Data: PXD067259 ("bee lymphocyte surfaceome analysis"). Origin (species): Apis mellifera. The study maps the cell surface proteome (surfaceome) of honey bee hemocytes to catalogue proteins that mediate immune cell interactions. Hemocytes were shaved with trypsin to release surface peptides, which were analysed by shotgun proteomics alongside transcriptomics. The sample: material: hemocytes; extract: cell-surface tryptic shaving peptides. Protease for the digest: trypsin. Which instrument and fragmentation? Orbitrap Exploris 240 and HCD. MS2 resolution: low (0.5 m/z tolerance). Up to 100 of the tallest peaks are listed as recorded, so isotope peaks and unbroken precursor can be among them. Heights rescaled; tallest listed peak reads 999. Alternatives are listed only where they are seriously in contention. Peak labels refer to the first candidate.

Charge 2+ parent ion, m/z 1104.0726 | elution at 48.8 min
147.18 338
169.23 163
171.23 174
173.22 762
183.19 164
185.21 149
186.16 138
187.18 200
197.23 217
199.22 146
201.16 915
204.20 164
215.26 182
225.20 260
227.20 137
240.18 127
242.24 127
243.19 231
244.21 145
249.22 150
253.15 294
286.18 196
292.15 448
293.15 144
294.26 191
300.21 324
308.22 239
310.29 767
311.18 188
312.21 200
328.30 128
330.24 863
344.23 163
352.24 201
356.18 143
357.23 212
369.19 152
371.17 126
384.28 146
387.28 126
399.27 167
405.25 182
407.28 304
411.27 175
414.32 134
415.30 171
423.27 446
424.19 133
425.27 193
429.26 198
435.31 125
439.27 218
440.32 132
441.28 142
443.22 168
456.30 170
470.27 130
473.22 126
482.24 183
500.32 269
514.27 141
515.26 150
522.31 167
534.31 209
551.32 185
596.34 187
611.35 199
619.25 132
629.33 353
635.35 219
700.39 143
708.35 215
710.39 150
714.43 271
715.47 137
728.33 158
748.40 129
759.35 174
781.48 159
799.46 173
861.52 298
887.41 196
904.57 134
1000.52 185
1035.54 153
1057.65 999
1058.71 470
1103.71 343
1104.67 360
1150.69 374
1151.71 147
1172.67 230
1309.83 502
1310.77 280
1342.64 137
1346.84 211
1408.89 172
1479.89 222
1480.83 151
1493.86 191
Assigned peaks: 147.18 y1 +K, 310.29 y2 +Y, 423.27 y3 +L, 551.32 y4 +Q, 714.43 y5 +Y, 861.52 y6 +F, 1057.65 y8 +PV, 1172.67 y9 +D, 1309.83 y10 +H, 1408.89 y11 +V, 1479.89 y12 +A, 201.16 b2 +SL, 330.24 b3 +E, 443.22 b4 +L, 500.32 b5 +G, 629.33 b6 +E, 728.33 b7 +V, 799.46 b8 +A, 1035.54 b10 +VH, 1150.69 b11 +D, 1346.84 b13 +PV, 1493.86 b14 +F, 292.15 y2-H2O, 534.31 y4-NH3, 183.19 b2-H2O, 312.21 b3-H2O, 425.27 b4-H2O, 482.24 b5-H2O, 611.35 b6-H2O, 710.39 b7-H2O, 781.48 b8-H2O, 173.22 a2, 415.30 a4, 700.39 a7, 424.19 y3 isotope, 715.47 y5 isotope, 1058.71 y8 isotope, 1151.71 b11 isotope, 1310.77 y10 isotope, 1480.83 y12 isotope
Best match: SLELGEVAVHDPVFYQLYK (confidence 99%)
Chemical formula: C104H155N23O30 | Calculated mass: 2206.1310 Da | Error: -0.2 ppm | Cleavages seen: 16 of 18 | Protein match: Hexamerin 110 (Hex110, A0A7M6UMR7) | Residues: 421-439 | Species: Apis mellifera | Precursor neutral mass: 2206.131 Da